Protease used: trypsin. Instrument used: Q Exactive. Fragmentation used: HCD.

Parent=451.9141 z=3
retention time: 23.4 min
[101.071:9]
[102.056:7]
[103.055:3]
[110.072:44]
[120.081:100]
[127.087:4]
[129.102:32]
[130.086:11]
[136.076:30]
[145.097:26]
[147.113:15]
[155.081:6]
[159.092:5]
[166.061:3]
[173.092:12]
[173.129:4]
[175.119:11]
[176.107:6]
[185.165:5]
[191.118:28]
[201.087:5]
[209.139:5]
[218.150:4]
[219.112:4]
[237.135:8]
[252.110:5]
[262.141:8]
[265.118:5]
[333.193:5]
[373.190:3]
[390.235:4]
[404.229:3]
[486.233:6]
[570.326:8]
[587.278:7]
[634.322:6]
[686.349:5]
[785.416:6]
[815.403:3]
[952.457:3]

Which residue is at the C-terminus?
Lysine [K].

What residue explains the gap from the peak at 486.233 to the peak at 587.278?
Between the peaks lies a gap of 101.045, matching threonine (T), for which the residue mass is 101.048.

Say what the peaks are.
y1 +K: 147.113
y2 +W: 333.193
b4: 486.233
b5 +T: 587.278
b6 +V: 686.349
b7 +V: 785.416
y1-H2O: 129.102
y1-NH3: 130.086
b2-NH3++: 120.081
int VH-CO: 209.139
int VH: 237.135
immonium H: 110.072
immonium W: 159.092

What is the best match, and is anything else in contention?
VRDDTVVHVWK
How sure: very strong, 99%

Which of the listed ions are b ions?
b4, b5, b6 and b7.